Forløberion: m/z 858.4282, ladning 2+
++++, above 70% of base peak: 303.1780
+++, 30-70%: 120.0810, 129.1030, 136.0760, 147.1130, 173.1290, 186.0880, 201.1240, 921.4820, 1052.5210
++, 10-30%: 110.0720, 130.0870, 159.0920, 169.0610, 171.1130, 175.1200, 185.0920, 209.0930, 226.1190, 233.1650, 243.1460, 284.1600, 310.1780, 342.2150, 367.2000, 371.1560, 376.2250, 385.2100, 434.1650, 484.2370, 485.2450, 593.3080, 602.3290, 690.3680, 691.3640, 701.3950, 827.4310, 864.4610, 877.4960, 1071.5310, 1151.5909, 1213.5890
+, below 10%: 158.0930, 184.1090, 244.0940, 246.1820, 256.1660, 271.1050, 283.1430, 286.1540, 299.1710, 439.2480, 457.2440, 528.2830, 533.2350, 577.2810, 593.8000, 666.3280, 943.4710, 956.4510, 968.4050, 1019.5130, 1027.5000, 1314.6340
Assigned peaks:
mz,ion
175.1200,y1+
303.1780,y2+
602.3290,y5+
701.3950,y6+
864.4610,y7+
921.4820,y8+
1052.5210,y9+
1151.5909,y10+
171.1130,b2+
158.0930,y1-NH3+
286.1540,y2-NH3+
376.2250,int. YVL
136.0760,immonium Y
Proposed sequence: IGSGSYVMGYVLADQR
How sure: very high, 99%
Could also be: nothing close
Molecular formula: C75H118N20O24S | Calculated mass: 1714.8349 Da | Mass error: +4.1 ppm | Protein match: Ca3427-like PBP 2 domain-containing protein (NCU07738, Q7S0V4) | Residues: 124-139 | Order taken from the database: I1-G2, S3-Y6, L12-D14

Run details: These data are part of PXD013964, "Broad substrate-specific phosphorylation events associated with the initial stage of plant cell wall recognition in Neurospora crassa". Organism: Neurospora crassa. Sample details: strain: FGSC 2489; genotype: wild type; medium: Vogel's salts, pre-grown on 2% sucrose; treatment: cellobiose; dose: 0.5%; time: 2 minute. The digest was prepared with trypsin. Tandem mass spectra were obtained on Q Exactive.